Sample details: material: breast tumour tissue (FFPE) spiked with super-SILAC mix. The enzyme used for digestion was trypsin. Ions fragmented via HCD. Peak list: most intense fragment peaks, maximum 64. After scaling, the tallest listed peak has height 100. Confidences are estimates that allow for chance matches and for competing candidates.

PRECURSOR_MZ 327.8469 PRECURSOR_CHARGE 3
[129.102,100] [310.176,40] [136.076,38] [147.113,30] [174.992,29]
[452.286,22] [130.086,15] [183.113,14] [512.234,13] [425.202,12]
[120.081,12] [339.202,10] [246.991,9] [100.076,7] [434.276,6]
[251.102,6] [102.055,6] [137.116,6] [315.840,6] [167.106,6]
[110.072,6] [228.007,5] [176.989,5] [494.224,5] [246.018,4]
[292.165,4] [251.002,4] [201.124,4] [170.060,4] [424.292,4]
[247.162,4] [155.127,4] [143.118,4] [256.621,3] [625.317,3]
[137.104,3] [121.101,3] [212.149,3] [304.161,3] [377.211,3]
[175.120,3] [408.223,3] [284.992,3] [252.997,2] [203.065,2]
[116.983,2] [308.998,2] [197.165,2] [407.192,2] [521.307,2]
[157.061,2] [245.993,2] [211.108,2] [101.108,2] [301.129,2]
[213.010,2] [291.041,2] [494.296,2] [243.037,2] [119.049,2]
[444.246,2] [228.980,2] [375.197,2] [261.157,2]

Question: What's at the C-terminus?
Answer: Lysine (K).

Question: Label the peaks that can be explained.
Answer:
147.113	y1
310.176	y2
425.202	y3
512.234	y4
256.621	y4 2+
625.317	y5
377.211	y6 2+
129.102	y1-H2O
130.086	y1-NH3
292.165	y2-H2O
407.192	y3-H2O
494.224	y4-H2O
304.161	y5-H2O 2+
211.108	b2-H2O
339.202	b3-H2O
452.286	b4-H2O
102.055	a1
201.124	a2
203.065	int. SD
444.246	int. KLSD
101.108	K immonium
136.076	Y immonium

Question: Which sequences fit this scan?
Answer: EVKLSDYK - 99%

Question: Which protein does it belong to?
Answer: Peroxiredoxin-2 (PRDX2, P32119), residues 27 to 34.